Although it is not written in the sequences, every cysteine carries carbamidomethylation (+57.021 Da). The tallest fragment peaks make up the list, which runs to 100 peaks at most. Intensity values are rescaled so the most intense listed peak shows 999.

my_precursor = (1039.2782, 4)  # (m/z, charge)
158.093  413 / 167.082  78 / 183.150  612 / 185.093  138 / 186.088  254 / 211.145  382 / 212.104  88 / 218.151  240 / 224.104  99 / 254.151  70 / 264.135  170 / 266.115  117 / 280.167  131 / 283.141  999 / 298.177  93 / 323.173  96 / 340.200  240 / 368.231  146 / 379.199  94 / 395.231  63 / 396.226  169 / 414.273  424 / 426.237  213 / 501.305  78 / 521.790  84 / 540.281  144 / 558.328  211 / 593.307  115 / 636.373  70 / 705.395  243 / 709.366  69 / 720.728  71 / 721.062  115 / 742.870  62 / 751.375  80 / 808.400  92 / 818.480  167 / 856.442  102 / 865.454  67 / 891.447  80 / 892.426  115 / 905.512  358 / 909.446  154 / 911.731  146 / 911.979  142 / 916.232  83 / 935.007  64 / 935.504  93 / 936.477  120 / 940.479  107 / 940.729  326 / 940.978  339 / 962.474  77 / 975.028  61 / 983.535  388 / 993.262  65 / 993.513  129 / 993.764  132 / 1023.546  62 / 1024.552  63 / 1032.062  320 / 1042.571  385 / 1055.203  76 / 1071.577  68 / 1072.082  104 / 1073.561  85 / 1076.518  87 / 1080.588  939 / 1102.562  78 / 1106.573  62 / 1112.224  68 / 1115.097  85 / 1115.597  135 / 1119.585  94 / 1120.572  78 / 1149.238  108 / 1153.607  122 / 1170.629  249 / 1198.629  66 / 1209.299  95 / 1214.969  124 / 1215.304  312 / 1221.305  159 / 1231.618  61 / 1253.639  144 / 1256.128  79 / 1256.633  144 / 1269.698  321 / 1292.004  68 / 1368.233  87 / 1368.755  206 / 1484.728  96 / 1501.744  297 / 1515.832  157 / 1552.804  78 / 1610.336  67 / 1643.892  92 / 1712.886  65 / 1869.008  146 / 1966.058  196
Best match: NAPLPSLQNGPNTPNKPSS[Phospho]PPPPQQFVVQHSLFGSPVAK (0.85); else NAPLPSLQNGPNT[Phospho]PNKPSSPPPPQQFVVQHSLFGSPVAK (0.05); else NAPLPSLQNGPNTPNKPS[Phospho]SPPPPQQFVVQHSLFGSPVAK (0.05)
Modified residues: phosphorylation on S19
Theoretical neutral mass: 4153.0786 Da
Mass error: +1.2 ppm
Intensity explained: 64%
Precursor neutral mass: 4153.084 Da
Peak assignments for the first candidate: 158.093 -> a2 | 167.082 -> int. PS-H2O | 183.150 -> int. PL-CO | 185.093 -> int. PS | 186.088 -> b2 | 211.145 -> int. PL | 212.104 -> int. PN | 218.151 -> y2 | 266.115 -> b3-NH3 | 280.167 -> int. LPS-H2O | 283.141 -> b3 | 298.177 -> int. LPS | 323.173 -> int. PPQ | 340.200 -> int. PNK | 368.231 -> a4 | 379.199 -> b4-NH3 | 395.231 -> int. PLPS | 396.226 -> b4 | 414.273 -> y4 | 426.237 -> int. PSLQ | 501.305 -> y5 | 521.790 -> y10²⁺ | 540.281 -> int. PSLQN | 558.328 -> y6 | 636.373 -> int. PLPSLQ | 705.395 -> y7 | 720.728 -> y20³⁺ | 721.062 -> y20³⁺+i | 818.480 -> y8 | 905.512 -> y9 | 935.007 -> y17²⁺ | 935.504 -> b9 | 975.028 -> y18-NH3²⁺ | 983.535 -> y18²⁺ | 1023.546 -> y19-NH3²⁺ | 1024.552 -> y10-H2O | 1032.062 -> y19²⁺ | 1042.571 -> y10 | 1072.082 -> y20-NH3²⁺ | 1080.588 -> y20²⁺ | 1115.097 -> y21-H3PO4²⁺ | 1115.597 -> y21-H3PO4²⁺+i | 1153.607 -> y11-NH3 | 1170.629 -> y11 | 1253.639 -> y35³⁺ | 1269.698 -> y12 | 1515.832 -> y14 | 1869.008 -> y17 | 1966.058 -> y18

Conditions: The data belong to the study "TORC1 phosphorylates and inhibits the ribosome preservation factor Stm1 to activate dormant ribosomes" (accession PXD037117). Species in the dataset: Saccharomyces cerevisiae and Homo sapiens. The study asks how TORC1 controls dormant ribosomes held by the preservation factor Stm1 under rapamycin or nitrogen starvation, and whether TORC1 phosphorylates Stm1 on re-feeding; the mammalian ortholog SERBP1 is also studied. Recorded for this sample: extract: phosphopeptides (Fe(III)-IMAC enrichment). For these measurements the instrument was Orbitrap Fusion Lumos.